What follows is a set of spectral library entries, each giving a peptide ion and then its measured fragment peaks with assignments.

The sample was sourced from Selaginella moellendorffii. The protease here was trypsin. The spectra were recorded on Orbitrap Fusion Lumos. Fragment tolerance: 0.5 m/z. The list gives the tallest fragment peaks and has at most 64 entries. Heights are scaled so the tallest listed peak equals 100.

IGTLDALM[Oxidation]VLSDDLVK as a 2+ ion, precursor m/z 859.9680
- 927.7 100
- 931.6 99
- 888.5 90 "y8"
- 841.9 86
- 824.4 81
- 676.5 76 "y6"
- 826.8 75
- 905.0 74
- 838.6 74
- 1149.1 65 "y10"
- 851.3 65 "precursor-H2O++"
- 789.7 63 "y7"
- 828.4 61
- 1072.4 60
- 1335.0 56 "y12"
- 1220.0 52 "y11"
- 921.4 51
- 754.7 50
- 842.8 49
- 1025.9 47
- 850.6 46
- 1036.8 45
- 1035.8 42 "y9"
- 829.3 38
- 808.2 37
- 837.1 36
- 677.6 34 "y6 iso1"
- 1574.7 33
- 511.2 33
- 1147.8 33
- 818.2 32
- 1240.5 32
- 698.8 29
- 912.6 29 "b9-H2O"
- 794.7 28 "y15-H2O++"
- 976.3 28
- 836.1 28
- 1220.8 28
- 656.7 28 "a7"
- 890.1 27
- 755.9 26
- 1555.1 26 "b15-H2O"
- 820.4 26
- 813.7 25 "b8-H2O"
- 1043.7 25 "b10"
- 757.8 25
- 825.1 24
- 930.7 24 "b9"
- 1248.8 24
- 826.0 23
- 819.1 23
- 1006.7 23
- 1103.9 22
- 950.6 22
- 834.7 22
- 474.6 20 "y4"
- 1587.9 19
- 1236.5 19
- 1007.9 19
- 749.5 18
- 700.4 18
- 1245.5 18
- 1107.6 18
- 816.3 18
Probability correct: 0.99

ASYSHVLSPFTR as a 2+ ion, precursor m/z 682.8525
- 673.8 100 "precursor-H2O++"
- 665.6 55
- 854.8 42
- 674.6 40
- 664.8 29
- 720.6 24 "y6"
- 672.7 23
- 669.2 22
- 989.6 21
- 902.7 20
- 732.5 18
- 792.8 17
- 652.8 16
- 645.4 16 "b6"
- 580.6 16
- 529.5 15
- 758.7 14
- 671.5 14
- 651.8 14
- 607.5 14 "y5"
- 633.6 13
- 819.7 12 "y7"
- 668.0 12
- 520.5 12 "y4"
- 991.8 12
- 616.8 11
- 1088.7 11
- 655.7 11
- 603.6 10
- 661.0 10
- 1018.7 10
- 659.1 10
- 990.7 10
- 884.6 10
- 845.8 9
- 629.1 9
- 647.7 9 "y11++"
- 627.5 9 "b6-H2O"
- 670.4 9
- 816.6 8
- 721.6 8 "y6 iso1"
- 556.8 8
- 653.5 8
- 615.4 8
- 785.9 8
- 663.3 8
- 759.7 8
- 903.7 8
- 885.7 8
- 502.4 8 "y4-H2O"
- 733.7 7
- 659.9 7
- 773.4 7
- 545.0 7
- 608.5 7 "y5 iso1"
- 617.5 7 "a6"
- 638.7 7
- 650.3 6
- 818.6 6
- 992.7 6
- 1000.8 6
- 329.3 6
- 662.3 6
- 602.4 6
Probability correct: 0.98

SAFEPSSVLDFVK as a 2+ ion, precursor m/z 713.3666
- 991.7 100 "y9"
- 992.8 44 "y9 iso1"
- 704.7 36 "precursor-H2O++"
- 695.6 30
- 634.5 19 "y11++"
- 703.8 18
- 496.6 16 "y9++"
- 435.4 15 "b4"
- 885.8 15
- 685.6 15
- 415.3 14
- 897.9 13
- 698.3 11
- 701.0 11
- 694.6 10
- 683.7 10
- 625.6 10 "y11-H2O++"
- 669.9 9 "y12++"
- 784.7 9
- 692.0 8
- 614.5 8
- 1120.9 7
- 705.7 7
- 696.7 7
- 635.4 6
- 621.6 6 "y5"
- 675.5 6
- 277.2 6
- 797.8 6
- 1011.8 6
- 618.7 6
- 998.7 6
- 672.4 6
- 610.2 6
- 681.6 6
- 1121.8 6
- 1180.9 6
- 1279.8 6 "b12"
- 686.5 6
- 693.0 6
- 682.6 6
- 905.3 5
- 688.2 5
- 1056.9 5
- 948.9 5
- 888.6 5
- 884.4 5
- 1122.9 5
- 798.7 5
- 911.8 5
- 637.9 5
- 701.9 4
- 920.7 4
- 772.2 4
- 990.7 4
- 690.8 4
- 611.1 4
- 918.8 4
- 549.1 4
- 1156.8 4
- 1012.7 4
- 1000.7 4
- 993.8 4
- 407.4 4 "a4"
Probability correct: 0.99

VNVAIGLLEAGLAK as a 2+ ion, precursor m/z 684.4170
- 871.7 100 "y9"
- 663.4 57
- 654.7 43
- 675.2 41 "precursor-H2O++"
- 984.9 33 "y10"
- 666.7 33
- 662.7 32
- 872.7 32 "y9 iso1"
- 667.5 32
- 701.6 29 "y7"
- 1055.9 26 "y11"
- 578.3 26 "y12++"
- 941.7 25
- 579.4 23
- 676.1 23
- 672.4 20
- 588.5 20 "y6"
- 814.8 19 "y8"
- 497.4 18 "b5"
- 812.9 17
- 669.1 17
- 1154.8 16 "y12"
- 909.8 15 "b9"
- 985.9 15 "y10 iso1"
- 665.9 15
- 806.7 14
- 805.4 14
- 780.7 14 "b8"
- 655.8 14
- 692.6 13
- 580.5 13
- 980.9 13 "b10"
- 657.3 13
- 659.4 13
- 610.1 13
- 876.4 13
- 671.3 12
- 1057.0 12 "y11 iso1"
- 388.4 12 "y4"
- 904.6 12
- 974.8 12
- 651.8 12
- 1156.0 11 "y12 iso1"
- 788.6 11
- 670.3 11
- 674.1 11
- 781.7 10
- 885.7 10
- 902.1 10
- 459.4 9 "y5"
- 631.2 9
- 554.6 9 "b6"
- 863.4 9
- 892.8 9 "b9-NH3"
- 664.4 9
- 627.6 8
- 398.2 8
- 658.2 8
- 1007.8 8
- 649.9 8
- 661.7 8
- 623.5 8
- 562.4 7
- 839.4 7
Probability correct: 0.99

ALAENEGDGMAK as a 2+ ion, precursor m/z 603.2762
- 594.6 100 "precursor-H2O++"
- 531.8 91
- 1021.6 79 "y10"
- 511.4 66 "y10++"
- 585.6 62
- 796.8 61
- 593.6 49
- 797.7 47
- 578.5 43 "y6"
- 821.5 41 "y8"
- 1022.7 35 "y10 iso1"
- 950.6 30 "y9"
- 587.5 29
- 532.6 26
- 590.7 25
- 584.7 23
- 591.8 22
- 642.6 21
- 586.6 20
- 707.6 20 "y7"
- 806.7 19
- 588.7 19
- 526.0 17
- 822.5 15 "y8 iso1"
- 546.3 15
- 576.9 14
- 579.4 14 "y6 iso1"
- 592.8 14
- 581.9 13
- 567.8 13
- 385.3 12 "b4"
- 951.6 11 "y9 iso1"
- 811.6 11
- 571.6 11
- 582.7 10
- 708.5 10 "y7 iso1"
- 726.5 9
- 568.7 9
- 560.4 9 "y6-H2O"
- 539.5 9
- 482.4 9 "b5-NH3"
- 583.4 9
- 596.1 9
- 572.6 9
- 554.7 8
- 733.9 8
- 502.5 8
- 570.5 8
- 762.0 8
- 800.6 7 "b8"
- 628.5 7 "b6"
- 521.5 7 "y5"
- 988.7 7 "b10"
- 559.6 7
- 788.7 7
- 597.0 7
- 890.7 7
- 576.1 7
- 713.5 7
- 718.8 7
- 722.7 7
- 478.3 6
- 561.3 6
- 522.5 6
Probability correct: 0.99

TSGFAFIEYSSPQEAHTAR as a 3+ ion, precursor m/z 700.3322
- 956.4 100 "y17++"
- 854.3 94 "y15++"
- 818.8 85 "y14++"
- 688.6 66 "y12++"
- 745.2 65 "y13++"
- 679.9 55
- 957.2 49
- 624.1 26 "y11++"
- 819.7 23
- 855.3 23
- 680.6 20
- 947.8 17
- 872.8 17
- 965.9 17
- 927.9 16 "b17++ or y16++"
- 692.3 15
- 689.5 15
- 746.1 11
- 682.6 10
- 683.6 10
- 593.5 10
- 455.4 10 "y8++"
- 611.5 9 "b6"
- 691.4 9
- 777.5 9
- 542.4 9 "y10++"
- 498.8 9 "y9++"
- 830.9 9
- 1000.0 8
- 928.7 8
- 815.4 8
- 835.5 8
- 808.8 8
- 861.7 7
- 764.8 7
- 846.6 7
- 1140.8 7
- 673.2 7
- 649.7 7
- 666.9 6
- 638.0 6
- 681.7 6
- 662.7 6
- 724.4 6 "b7"
- 612.4 6
- 684.5 6
- 774.6 6
- 583.6 6
- 533.7 6
- 886.0 6
- 576.7 6
- 464.3 6 "b5"
- 836.5 5
- 1075.9 5
- 686.2 5
- 621.7 5
- 763.1 5
- 863.6 5
- 674.1 5
- 687.4 5
- 678.6 5
- 890.8 5
- 762.2 5
- 563.5 5
Probability correct: 0.99